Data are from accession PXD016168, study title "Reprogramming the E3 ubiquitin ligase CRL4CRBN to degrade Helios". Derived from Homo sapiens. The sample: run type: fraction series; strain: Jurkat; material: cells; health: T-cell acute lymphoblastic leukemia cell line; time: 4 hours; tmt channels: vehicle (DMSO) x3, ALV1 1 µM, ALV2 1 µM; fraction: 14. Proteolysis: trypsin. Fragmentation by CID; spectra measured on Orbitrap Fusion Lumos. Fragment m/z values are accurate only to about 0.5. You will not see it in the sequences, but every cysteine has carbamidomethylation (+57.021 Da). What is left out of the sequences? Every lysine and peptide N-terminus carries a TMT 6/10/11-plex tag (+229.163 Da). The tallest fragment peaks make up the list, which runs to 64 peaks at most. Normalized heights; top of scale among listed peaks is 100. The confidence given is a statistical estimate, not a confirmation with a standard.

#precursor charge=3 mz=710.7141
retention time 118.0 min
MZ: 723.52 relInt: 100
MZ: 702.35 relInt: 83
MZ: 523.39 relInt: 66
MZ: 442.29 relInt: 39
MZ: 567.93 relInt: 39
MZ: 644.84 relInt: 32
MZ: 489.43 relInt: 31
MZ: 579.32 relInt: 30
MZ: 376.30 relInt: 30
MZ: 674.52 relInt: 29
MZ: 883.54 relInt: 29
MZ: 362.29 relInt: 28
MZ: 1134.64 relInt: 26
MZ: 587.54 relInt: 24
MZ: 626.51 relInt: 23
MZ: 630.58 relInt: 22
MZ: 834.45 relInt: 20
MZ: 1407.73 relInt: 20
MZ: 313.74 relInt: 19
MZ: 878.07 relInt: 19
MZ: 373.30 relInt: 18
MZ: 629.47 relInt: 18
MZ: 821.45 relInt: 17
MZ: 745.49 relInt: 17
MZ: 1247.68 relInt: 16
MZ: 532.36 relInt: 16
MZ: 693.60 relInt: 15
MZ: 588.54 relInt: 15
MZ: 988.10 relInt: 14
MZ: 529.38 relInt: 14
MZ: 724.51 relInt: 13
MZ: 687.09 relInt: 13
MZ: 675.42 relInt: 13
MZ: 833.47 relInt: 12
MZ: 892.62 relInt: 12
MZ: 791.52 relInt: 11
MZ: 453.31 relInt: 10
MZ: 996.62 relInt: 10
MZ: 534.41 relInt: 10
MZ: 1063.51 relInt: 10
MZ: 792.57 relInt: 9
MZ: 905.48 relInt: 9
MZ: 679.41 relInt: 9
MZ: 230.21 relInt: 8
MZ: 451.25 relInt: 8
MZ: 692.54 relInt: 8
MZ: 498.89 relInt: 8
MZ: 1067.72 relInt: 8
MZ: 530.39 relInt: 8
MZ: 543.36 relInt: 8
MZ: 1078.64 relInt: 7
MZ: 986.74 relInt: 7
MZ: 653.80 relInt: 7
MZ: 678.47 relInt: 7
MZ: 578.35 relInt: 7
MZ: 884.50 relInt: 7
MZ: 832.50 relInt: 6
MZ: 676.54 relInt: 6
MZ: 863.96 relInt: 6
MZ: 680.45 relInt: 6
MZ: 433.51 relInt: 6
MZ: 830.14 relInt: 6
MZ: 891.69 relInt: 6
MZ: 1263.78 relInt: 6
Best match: EIAMACSAALCPHLK (confidence 0.99)
PTMs: only the fixed ones | Explained intensity: 58% | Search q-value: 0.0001 | Protein match: Zinc finger FYVE domain-containing protein 16 (ZFYVE16, Q7Z3T8) | Location: 1453-1467 | Species: Homo sapiens
Peak labels: 313.74 y3 2+, 362.29 y4 2+, 373.30 b5 2+, 376.30 y1, 442.29 y5 2+, 453.31 b6 2+, 489.43 y2, 498.89 y6 2+, 523.39 b8-H2O 2+, 532.36 b8 2+, 534.41 y7 2+, 543.36 b3, 567.93 b9 2+, 626.51 y3, 674.52 b4, 675.42 b4 13C, 693.60 y10 2+, 723.52 y4, 724.51 y4 13C, 745.49 b5, 830.14 y13 2+, 883.54 y5, 884.50 y5 13C, 905.48 b6, 996.62 y6, 1063.51 b8, 1067.72 y7, 1134.64 b9, 1247.68 b10, 1407.73 b11